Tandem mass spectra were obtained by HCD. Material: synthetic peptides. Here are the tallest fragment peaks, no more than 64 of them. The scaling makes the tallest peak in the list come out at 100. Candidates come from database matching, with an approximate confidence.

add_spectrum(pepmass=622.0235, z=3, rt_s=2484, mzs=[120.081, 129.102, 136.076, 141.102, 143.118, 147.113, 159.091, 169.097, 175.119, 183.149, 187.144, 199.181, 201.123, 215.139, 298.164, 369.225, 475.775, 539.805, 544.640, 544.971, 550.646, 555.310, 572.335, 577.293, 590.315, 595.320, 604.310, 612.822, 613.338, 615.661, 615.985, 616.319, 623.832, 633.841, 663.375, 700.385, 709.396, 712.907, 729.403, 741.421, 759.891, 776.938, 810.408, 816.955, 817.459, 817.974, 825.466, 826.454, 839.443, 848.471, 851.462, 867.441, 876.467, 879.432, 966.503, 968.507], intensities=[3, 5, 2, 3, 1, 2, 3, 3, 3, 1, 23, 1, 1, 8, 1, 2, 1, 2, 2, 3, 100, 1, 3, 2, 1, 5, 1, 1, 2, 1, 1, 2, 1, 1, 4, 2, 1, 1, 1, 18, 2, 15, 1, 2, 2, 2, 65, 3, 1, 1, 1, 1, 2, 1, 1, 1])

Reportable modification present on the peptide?
None.

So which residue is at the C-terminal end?
Arginine, R.

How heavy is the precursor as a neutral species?
Taking the proton mass 1.00728 off the m/z and then multiplying by 3 gives 1863.049 Da.

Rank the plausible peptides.
  TLPAGVLREGAVQFLHR | confident, 99%

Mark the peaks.
imm(F) (120.08); int PA-CO (141.10); int PA (169.10); y1 (175.12); a2 (187.14); b2 (215.14); y15(3+) (550.65); y4 (572.34); y11(2+) (663.38); y5 (700.39); y12(2+) (712.91); y13(2+) (741.42); b15(2+) (776.94); y15-NH3(2+) (816.96); y15-NH3(2+) 13C (817.46); y15(2+) (825.47)